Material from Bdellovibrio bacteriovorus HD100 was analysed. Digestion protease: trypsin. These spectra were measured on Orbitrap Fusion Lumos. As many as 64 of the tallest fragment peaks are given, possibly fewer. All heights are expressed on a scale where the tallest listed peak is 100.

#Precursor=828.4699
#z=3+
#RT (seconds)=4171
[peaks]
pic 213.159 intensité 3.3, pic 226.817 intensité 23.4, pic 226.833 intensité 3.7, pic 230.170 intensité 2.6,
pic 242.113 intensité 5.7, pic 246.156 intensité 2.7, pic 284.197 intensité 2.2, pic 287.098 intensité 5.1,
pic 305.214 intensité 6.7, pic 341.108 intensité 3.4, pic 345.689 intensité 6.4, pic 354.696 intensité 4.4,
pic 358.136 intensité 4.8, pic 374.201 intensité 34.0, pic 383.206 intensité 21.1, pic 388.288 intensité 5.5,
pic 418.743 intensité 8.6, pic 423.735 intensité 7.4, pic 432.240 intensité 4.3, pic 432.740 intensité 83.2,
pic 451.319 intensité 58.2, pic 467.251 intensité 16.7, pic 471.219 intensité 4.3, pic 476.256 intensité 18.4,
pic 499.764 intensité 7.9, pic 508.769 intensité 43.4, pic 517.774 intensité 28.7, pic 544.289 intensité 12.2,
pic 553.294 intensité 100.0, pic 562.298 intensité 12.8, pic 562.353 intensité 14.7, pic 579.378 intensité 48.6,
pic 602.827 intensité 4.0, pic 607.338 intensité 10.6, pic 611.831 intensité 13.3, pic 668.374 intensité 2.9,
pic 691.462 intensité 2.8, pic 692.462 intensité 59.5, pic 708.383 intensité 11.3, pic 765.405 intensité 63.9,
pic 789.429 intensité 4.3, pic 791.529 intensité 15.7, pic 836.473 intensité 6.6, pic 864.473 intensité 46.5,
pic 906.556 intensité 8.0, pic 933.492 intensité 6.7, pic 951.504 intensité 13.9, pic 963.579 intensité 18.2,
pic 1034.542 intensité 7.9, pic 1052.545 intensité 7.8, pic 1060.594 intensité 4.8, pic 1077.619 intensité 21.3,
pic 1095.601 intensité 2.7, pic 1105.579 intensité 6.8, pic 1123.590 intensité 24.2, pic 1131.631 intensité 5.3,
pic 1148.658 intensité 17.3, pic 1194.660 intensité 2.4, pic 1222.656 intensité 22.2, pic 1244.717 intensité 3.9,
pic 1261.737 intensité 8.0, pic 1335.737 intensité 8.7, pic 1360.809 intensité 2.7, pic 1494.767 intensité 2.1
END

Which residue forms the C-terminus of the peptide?
K, lysine.

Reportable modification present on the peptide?
Yes, namely a TMTpro tag on the N-terminus and a TMTpro tag on K19.

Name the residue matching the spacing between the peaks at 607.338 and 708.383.
With a residue mass of 101.048, threonine (T) matches the gap of 101.045.

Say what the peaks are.
213.159 [int(VL)], 284.197 [int(AVL)], 287.098 [int(NGD)], 305.214 [intact tag], 358.136 [int(ANGD)], 451.319 [y1], 562.353 [y2-NH3], 579.378 [y2], 607.338 [b3], 692.462 [y3], 708.383 [b4], 765.405 [b5], 791.529 [y4], 836.473 [a6], 864.473 [b6], 906.556 [y5], 933.492 [b7-H2O], 951.504 [b7], 963.579 [y6], 1034.542 [b8-H2O], 1052.545 [b8], 1060.594 [y7-NH3], 1077.619 [y7], 1095.601 [a9], 1105.579 [b9-H2O], 1123.590 [b9], 1131.631 [y8-NH3], 1148.658 [y8], 1194.660 [a10], 1222.656 [b10], 1244.717 [y9-NH3], 1261.737 [y9], 1335.737 [b11], 1360.809 [y10]

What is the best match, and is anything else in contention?
[TMTpro]-STNTGVSTAVLANGDVLQK[TMTpro]
Conf.: almost certain, 99%
Alternative assignments: none

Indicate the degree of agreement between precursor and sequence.
The calculated m/z equals 828.4702; accordingly, the error equals -0.4 ppm.

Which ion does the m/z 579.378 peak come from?
The signal at m/z 579.378 corresponds to y2, namely the last 2 residues (QK), charge 1+.

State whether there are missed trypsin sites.
None.

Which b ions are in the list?
b3, b4, b5, b6, b7, b8, b9, b10 and b11.